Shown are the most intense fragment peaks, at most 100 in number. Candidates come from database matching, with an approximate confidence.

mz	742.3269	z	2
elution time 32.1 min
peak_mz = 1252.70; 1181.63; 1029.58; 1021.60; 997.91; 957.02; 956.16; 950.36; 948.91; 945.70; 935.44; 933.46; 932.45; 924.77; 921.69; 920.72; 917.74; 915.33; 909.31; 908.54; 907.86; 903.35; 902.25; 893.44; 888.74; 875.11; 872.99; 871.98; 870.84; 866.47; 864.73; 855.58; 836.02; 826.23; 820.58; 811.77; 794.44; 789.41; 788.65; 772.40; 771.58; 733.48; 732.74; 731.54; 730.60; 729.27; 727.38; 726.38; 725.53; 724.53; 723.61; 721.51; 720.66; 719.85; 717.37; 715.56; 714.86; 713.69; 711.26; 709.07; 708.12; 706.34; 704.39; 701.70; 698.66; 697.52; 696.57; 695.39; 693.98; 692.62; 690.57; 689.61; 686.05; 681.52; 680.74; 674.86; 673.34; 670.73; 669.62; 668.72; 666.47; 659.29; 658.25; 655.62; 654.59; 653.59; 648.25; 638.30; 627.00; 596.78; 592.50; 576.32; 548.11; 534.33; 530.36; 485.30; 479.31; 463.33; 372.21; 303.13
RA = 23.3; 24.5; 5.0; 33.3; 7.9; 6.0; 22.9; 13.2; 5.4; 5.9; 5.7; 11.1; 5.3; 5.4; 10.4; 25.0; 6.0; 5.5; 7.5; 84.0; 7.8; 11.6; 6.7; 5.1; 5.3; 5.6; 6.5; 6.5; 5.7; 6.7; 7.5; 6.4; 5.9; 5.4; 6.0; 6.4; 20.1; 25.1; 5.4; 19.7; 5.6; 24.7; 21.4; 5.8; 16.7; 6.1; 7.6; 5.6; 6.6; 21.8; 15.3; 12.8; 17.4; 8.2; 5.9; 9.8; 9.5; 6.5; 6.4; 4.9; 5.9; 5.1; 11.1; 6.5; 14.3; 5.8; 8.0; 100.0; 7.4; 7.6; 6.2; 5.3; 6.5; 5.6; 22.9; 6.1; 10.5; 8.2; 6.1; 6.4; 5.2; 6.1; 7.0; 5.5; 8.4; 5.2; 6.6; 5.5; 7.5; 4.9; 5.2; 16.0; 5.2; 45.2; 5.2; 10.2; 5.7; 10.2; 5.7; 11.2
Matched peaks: -
Suggested sequence: not identified
Neutral mass: 1482.639 Da

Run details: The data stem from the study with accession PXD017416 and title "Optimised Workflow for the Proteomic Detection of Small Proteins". Derived from Bacillus subtilis subsp. subtilis str. 168. Recorded for this sample: strain: 168 trp+; material: cells (intracellular proteins); extract: Arg-C digest; method: LTQ Orbitrap Elite, CID. The data were collected using CID fragmentation. Fragment masses are of low resolution, good to about 0.5 m/z.